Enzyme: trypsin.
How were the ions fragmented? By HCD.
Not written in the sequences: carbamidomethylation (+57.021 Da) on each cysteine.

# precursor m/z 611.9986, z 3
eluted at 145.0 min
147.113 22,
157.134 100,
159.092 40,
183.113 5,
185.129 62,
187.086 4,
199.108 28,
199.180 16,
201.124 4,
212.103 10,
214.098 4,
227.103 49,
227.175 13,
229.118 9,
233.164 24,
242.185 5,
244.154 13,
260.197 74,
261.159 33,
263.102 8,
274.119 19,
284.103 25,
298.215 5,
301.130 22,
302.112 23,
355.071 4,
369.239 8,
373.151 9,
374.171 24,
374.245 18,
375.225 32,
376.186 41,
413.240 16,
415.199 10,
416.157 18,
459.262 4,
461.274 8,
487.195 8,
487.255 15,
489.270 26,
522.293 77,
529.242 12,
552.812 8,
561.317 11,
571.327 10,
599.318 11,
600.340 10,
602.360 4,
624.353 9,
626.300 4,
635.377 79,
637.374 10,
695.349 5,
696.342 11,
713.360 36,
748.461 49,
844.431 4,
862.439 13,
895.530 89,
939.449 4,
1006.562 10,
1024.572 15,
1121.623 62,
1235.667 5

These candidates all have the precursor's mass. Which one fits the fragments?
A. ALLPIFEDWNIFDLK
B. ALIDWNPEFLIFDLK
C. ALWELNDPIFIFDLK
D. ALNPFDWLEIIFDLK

B; ALIDWNPEFLIFDLK. How many b and y ions does each candidate match? 7 for A, 17 for B, 8 for C and 7 for D.

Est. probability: 99%
What each peak is:
147.113 y1+
260.197 y2+
375.225 y3+
522.293 y4+
635.377 y5+
748.461 y6+
895.530 y7+
1024.572 y8+
1121.623 y9+
561.317 y9++
1235.667 y10+
185.129 b2+
298.215 b3+
413.240 b4+
599.318 b5+
713.360 b6+
939.449 b8+
242.185 y2-H2O+
1006.562 y8-H2O+
695.349 b6-H2O+
696.342 b6-NH3+
157.134 a2+
571.327 a5+
199.108 int(PE-CO)
199.180 int(LI-CO)
201.124 int(ID-CO)
212.103 int(NP)
227.103 int(PE)
227.175 int(LI)
229.118 int(ID)
233.164 int(FL-CO)
261.159 int(FL)
263.102 int(FD)
274.119 int(DW-CO)
301.130 int(WN)
302.112 int(DW)
374.171 int(PEF)
374.245 int(FLI)
376.186 int(IFD)
415.199 int(IDW)
416.157 int(DWN)
487.255 int(PEFL)
489.270 int(LIFD)
529.242 int(IDWN)
600.340 int(PEFLI)
159.092 imm W